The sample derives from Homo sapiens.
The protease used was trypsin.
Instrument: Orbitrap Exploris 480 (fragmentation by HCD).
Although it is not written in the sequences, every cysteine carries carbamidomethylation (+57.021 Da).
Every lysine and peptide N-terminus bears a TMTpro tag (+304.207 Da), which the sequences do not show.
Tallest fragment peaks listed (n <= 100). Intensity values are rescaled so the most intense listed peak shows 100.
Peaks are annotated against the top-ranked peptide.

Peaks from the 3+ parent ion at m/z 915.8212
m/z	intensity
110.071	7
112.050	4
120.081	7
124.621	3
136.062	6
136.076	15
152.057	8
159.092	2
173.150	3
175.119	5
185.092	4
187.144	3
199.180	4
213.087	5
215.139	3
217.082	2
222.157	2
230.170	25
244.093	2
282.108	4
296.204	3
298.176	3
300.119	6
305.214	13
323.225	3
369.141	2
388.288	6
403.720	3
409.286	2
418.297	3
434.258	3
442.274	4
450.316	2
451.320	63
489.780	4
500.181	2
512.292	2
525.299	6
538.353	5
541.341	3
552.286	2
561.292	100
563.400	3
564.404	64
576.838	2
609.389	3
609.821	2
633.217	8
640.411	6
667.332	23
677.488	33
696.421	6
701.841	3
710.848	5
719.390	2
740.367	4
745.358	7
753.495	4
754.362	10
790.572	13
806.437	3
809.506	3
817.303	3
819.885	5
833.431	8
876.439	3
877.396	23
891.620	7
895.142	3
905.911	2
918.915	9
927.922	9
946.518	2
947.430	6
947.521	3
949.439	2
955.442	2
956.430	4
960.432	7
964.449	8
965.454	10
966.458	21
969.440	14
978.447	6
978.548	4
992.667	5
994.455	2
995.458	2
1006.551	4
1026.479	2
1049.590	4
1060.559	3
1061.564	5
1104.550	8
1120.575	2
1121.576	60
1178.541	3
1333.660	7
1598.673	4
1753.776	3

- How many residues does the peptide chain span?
  Residues: 19.

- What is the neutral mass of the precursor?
  2744.442 Da, calculated as (m/z − 1.00728) × 3.

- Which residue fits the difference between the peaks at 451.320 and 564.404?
  That is a gap of 113.084, so it matches leucine or isoleucine (L/I) (residue mass 113.084).

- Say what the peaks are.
  y1 +K (451.320); y2 +L (564.404); y3 +I (677.488); y4 +L (790.572); y5 +T (891.620); y6 +T (992.667); b1 +E (434.258); b4 +RSE (806.437); b4(2+) (403.720); b6 +SL (1006.551); b7 +D (1121.576); b7(2+) (561.292); b8(2+) +P (609.821); b9 +D (1333.660); b9(2+) (667.332); b10(2+) +S (710.848); b11(2+) +S (754.362); b12(2+) +M (819.885); b13 +D (1753.776); b13(2+) (877.396); b14(2+) +T (927.922); b15(2+) +T (978.447); b5-NH3 (876.439); b7-NH3 (1104.550); b7-H2O(2+) (552.286); b10-H2O(2+) (701.841); b11-H2O(2+) (745.358); b14-H2O(2+) (918.915); b15-H2O(2+) (969.440); b16-NH3(2+) (1026.479); a6 (978.548); internal-DP-CO (185.092); internal-TL-CO (187.144); internal-DP (213.087); internal-TL (215.139); internal-SE (217.082); internal-PDS-H2O (282.108); internal-PDS (300.119); internal-PDSSMD (633.217); intact tag (305.214)

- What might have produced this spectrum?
  #1 ERSESLDPDSSMDTTLILK	99%